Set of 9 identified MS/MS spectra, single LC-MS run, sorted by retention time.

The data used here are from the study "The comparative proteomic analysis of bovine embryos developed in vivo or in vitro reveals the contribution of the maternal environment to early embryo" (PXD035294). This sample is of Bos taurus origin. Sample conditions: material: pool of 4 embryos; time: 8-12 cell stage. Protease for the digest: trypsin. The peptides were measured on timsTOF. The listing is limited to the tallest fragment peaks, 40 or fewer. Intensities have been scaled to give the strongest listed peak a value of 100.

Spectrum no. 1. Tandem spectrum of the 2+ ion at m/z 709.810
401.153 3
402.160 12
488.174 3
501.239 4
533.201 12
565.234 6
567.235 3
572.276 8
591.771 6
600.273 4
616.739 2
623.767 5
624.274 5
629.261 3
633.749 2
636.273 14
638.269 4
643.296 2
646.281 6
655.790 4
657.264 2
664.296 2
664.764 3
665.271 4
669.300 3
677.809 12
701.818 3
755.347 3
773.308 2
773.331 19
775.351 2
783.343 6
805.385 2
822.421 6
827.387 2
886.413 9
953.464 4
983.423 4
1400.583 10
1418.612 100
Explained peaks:
565.234,y4
636.273,y5 +A
773.331,y6 +H
886.413,y7 +I
623.767,y10^2 +NDM
402.160,b4
533.201,b5 +M
646.281,b6 +I
783.343,b7 +H
983.423,b9 +AE
501.239,y4-64
572.276,y5-64
822.421,y7-64
629.261,b6-17
755.347,a7
677.809,parent-64^2
1418.612,parent
624.274,y10^2 isotope
Rank 1: TANDMIHAENM(+15.99)R (prob. 0.99)
Modifications: oxidation on M11
Elemental formula: C55H91N19O21S2
Explained intensity: 77%
Backbone bonds with an ion: 7 of 11
Protein's organism: Bos taurus

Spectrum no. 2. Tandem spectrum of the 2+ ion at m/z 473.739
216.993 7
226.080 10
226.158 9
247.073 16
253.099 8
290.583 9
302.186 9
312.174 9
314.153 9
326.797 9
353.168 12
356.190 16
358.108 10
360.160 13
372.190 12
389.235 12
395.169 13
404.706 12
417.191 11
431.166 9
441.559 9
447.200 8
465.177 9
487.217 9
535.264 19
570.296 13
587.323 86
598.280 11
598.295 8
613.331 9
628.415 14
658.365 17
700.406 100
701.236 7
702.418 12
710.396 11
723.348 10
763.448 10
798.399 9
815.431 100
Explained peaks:
587.323,y5
700.406,y6 +L
815.431,y7 +D
247.073,b2 +MD
360.160,b3 +L
570.296,y5-17
798.399,y7-17
356.190,int(LNQ)
Rank 1: MDLNQIGR (prob. 0.90)
Modifications: none
Elemental formula: C38H67N13O13S
Explained intensity: 51%
Backbone bonds with an ion: 3 of 7
Protein's organism: Bos taurus

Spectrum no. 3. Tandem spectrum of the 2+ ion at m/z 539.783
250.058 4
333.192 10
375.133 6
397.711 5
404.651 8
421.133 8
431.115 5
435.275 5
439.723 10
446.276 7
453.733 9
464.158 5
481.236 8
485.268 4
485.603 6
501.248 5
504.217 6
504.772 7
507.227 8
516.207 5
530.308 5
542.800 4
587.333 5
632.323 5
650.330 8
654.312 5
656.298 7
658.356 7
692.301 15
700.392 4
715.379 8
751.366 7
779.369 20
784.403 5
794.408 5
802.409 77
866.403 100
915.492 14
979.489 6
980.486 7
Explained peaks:
333.192,y2 +WK
446.276,y3 +L
650.330,y5 +GM(+15.99)
779.369,y6 +E
866.403,y7 +S
979.489,y8 +I
715.379,y6-64
802.409,y7-64
915.492,y8-64
481.236,y8-18^2
980.486,y8 isotope
Rank 1: VISEGM(+15.99)LWK (prob. 0.99)
Modifications: oxidation on M6
Elemental formula: C49H79N11O14S
Explained intensity: 60%
Backbone bonds with an ion: 6 of 8
Protein's organism: Bos taurus

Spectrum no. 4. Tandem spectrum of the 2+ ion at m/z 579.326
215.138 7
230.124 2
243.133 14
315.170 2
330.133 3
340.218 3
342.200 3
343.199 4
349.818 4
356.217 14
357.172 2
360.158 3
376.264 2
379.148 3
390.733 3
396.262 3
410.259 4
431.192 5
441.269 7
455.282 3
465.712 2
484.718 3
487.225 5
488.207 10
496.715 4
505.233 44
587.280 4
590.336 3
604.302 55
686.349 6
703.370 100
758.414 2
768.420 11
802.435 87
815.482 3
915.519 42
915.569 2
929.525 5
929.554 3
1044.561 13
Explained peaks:
505.233,y5
604.302,y6 +V
703.370,y7 +V
802.435,y8 +V
915.519,y9 +I
1044.561,y10 +E
243.133,b2 +IE
356.217,b3 +I
455.282,b4 +V
487.225,y5-18
488.207,y5-17
587.280,y6-17
686.349,y7-17
215.138,a2
342.200,int(EIV)
441.269,int(EIVV)
Rank 1: IEIVVVGTGDR (prob. 0.99)
Modifications: none
Elemental formula: C50H88N14O17
Explained intensity: 84%
Backbone bonds with an ion: 6 of 10
Protein's organism: Bos taurus

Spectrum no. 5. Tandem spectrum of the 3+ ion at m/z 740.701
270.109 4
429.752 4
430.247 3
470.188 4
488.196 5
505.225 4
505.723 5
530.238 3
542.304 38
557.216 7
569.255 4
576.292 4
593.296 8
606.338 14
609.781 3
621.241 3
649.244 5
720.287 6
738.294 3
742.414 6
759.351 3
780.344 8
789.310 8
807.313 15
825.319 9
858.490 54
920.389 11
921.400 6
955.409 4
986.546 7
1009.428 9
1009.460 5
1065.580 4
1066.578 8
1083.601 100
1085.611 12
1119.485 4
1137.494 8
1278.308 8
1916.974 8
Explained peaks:
858.490,y8
429.752,y8^2
986.546,y9 +Q
1083.601,y10 +P
542.304,y10^2
606.338,y11^2 +Q
488.196,b5
738.294,b7 +SY
825.319,b8 +S
1009.460,b10 +LA
1137.494,b11 +Q
1065.580,y10-18
1066.578,y10-17
270.109,b3-18
470.188,b5-18
557.216,b6-18
720.287,b7-18
807.313,b8-18
920.389,b9-18
1119.485,b11-18
921.400,b9-18 isotope
Rank 1: ASEEASYSLAQPQPLSVVSEK (prob. 0.90)
Modifications: none
Elemental formula: C96H154N24O36
Explained intensity: 74%
Backbone bonds with an ion: 7 of 20
Protein's organism: Bos taurus

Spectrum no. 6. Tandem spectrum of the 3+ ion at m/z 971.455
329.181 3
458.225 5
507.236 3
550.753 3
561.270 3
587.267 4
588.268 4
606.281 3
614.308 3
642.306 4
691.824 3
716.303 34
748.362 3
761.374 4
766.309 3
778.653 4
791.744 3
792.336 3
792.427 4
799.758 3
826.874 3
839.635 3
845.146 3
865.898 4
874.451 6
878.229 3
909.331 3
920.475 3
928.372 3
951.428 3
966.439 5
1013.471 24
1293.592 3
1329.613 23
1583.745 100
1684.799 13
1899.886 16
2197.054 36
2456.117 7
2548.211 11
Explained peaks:
761.374,y7
874.451,y8 +L
1583.745,y15
1684.799,y16 +T
1899.886,y18 +SQ
2197.054,y21 +PSI
329.181,b3 +SQL
458.225,b4 +E
587.267,b5 +E
716.303,b6 +E
1013.471,b9 +PSI
1329.613,b12 +SQT
614.308,int(PSISQT)
Rank 1: SQLEEEPSISQTPPDPESSLSGELNNK (prob. 0.90)
Modifications: none
Elemental formula: C121H194N32O51
Explained intensity: 74%
Backbone bonds with an ion: 9 of 26
Protein's organism: Bos taurus

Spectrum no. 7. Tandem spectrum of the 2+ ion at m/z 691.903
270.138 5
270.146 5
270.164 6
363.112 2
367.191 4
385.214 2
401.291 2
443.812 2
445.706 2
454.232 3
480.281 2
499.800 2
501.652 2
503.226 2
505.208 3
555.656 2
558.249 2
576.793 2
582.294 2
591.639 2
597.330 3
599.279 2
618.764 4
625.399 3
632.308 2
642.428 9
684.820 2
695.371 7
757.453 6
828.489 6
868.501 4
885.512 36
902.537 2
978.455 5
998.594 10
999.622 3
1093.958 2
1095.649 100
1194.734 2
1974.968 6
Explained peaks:
401.291,y3 +LLR
642.428,y5 +QI
757.453,y6 +D
828.489,y7 +A
885.512,y8 +G
998.594,y9 +L
499.800,y9^2
1095.649,y10 +P
625.399,y5-17
270.146,b3-18
367.191,b4-18
480.281,b5-18
Rank 1: STVPLGADQILLR (prob. 0.99)
Modifications: none
Elemental formula: C61H107N17O19
Explained intensity: 69%
Backbone bonds with an ion: 7 of 12
Protein's organism: Bos taurus

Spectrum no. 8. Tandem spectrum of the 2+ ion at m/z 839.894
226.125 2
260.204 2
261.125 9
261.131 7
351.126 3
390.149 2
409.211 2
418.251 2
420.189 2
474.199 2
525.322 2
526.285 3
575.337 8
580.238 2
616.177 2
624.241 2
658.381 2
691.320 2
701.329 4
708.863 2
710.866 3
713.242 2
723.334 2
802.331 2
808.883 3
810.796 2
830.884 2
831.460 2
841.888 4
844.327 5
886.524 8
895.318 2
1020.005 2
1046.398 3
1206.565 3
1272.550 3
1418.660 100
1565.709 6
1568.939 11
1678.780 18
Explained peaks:
575.337,y5
886.524,y8 +TPI
1206.565,y10 +C(+57.02)C(+57.02)
1418.660,y12 +PD
1565.709,y13 +M(+15.99)
261.125,b2 +LM(+15.99)
701.329,y12-17^2
830.884,parent-18^2
1678.780,parent
526.285,int(PISDL)
Rank 1: LM(+15.99)PDC(+57.02)C(+57.02)TPISDLLK (prob. 0.90)
Modifications: oxidation on M2, carbamidomethylation on C5 and carbamidomethylation on C6
Elemental formula: C70H119N17O24S3
Explained intensity: 65%
Backbone bonds with an ion: 5 of 13
Protein's organism: Bos taurus

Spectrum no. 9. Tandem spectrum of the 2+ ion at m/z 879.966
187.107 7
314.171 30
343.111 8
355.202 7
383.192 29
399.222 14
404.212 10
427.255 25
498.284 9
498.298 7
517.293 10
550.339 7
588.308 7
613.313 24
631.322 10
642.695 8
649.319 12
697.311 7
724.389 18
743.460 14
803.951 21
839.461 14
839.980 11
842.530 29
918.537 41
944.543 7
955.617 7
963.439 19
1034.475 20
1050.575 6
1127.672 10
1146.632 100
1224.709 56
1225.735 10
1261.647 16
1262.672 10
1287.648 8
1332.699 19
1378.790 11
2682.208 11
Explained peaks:
550.339,y4
918.537,y8
1146.632,y10 +PM
1261.647,y11 +D
631.322,y11^2
1332.699,y12 +A
314.171,b3 +DVV
427.255,b4 +L
498.298,b5 +A
613.313,b6 +D
187.107,a2
399.222,int(VLAD)
Rank 1: DVVLADPMPSLAVYLR (prob. 0.90)
Modifications: none
Elemental formula: C80H131N19O23S
Explained intensity: 43%
Backbone bonds with an ion: 6 of 15
Protein's organism: Bos taurus